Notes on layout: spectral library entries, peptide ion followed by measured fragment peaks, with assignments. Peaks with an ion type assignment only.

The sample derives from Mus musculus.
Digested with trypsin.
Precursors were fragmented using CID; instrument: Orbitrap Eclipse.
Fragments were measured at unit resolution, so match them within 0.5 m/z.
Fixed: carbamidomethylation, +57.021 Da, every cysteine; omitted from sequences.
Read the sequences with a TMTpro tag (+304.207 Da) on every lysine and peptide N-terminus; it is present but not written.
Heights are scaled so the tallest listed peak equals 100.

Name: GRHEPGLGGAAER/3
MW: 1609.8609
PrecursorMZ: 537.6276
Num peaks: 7
175.0 22 y1
392.8 74 b4 2+
485.4 92 y5-H2O
526.5 43 b7 2+
619.1 25 b10 2+
718.8 100 b12 2+
827.5 85 y9
Assignment confidence: 0.98